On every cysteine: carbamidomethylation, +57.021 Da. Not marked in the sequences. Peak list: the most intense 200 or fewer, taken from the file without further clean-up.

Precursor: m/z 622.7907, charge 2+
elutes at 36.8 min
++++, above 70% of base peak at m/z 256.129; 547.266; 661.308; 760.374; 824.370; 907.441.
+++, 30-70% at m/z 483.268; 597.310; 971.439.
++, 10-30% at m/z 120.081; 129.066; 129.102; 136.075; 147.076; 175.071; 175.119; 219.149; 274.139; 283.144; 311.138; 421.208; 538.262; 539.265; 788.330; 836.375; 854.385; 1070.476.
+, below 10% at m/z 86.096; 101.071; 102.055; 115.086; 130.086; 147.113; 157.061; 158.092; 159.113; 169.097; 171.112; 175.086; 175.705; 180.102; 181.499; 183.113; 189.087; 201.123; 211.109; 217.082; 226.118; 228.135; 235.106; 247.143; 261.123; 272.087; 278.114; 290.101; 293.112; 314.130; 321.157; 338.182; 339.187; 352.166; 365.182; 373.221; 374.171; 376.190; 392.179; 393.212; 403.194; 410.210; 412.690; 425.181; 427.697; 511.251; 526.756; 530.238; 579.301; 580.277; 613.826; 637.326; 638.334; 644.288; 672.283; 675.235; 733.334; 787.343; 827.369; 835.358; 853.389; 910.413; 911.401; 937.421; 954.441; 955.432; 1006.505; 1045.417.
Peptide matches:
1. SSVFYNPQM[Oxidation]R, secure
Formula: C54H81N15O17S
Explained intensity: 73%
Cleavages seen: 6 of 9
Source protein: Smr domain-containing protein (KIW84_042400, A0A9D4XCB9)
Position in protein: 113-122
Species: Pisum sativum
Order not fixed by the main ion series: P7-M9
Fragment annotation:
m/z 175.119: y1
m/z 547.266: y4
m/z 661.308: y5
m/z 824.370: y6
m/z 412.690: y6^2
m/z 971.439: y7
m/z 175.071: b2
m/z 274.139: b3
m/z 421.208: b4
m/z 158.092: y1-NH3
m/z 483.268: y4-CH4SO
m/z 530.238: y4-NH3
m/z 597.310: y5-CH4SO
m/z 644.288: y5-NH3
m/z 760.374: y6-CH4SO
m/z 907.441: y7-CH4SO
m/z 1006.505: y8-CH4SO
m/z 157.061: b2-H2O
m/z 256.129: b3-H2O
m/z 403.194: b4-H2O
m/z 147.076: a2
m/z 393.212: a4
m/z 219.149: int VF-CO
m/z 226.118: int PQ
m/z 247.143: int VF
m/z 278.114: int YN
m/z 283.144: int FY-CO
m/z 311.138: int FY
m/z 410.210: int VFY
m/z 425.181: int FYN
m/z 101.071: Q immonium
m/z 120.081: F immonium
m/z 136.075: Y immonium

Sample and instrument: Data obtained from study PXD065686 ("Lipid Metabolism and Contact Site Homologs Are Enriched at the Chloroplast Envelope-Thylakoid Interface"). Biological source: Lathyrus oleraceus. Recorded for this sample: material: chloroplast membrane fraction; extract: sucrose gradient membrane fraction, in-gel tryptic digest. Proteolytic enzyme: trypsin. The peptides were measured on Orbitrap Eclipse.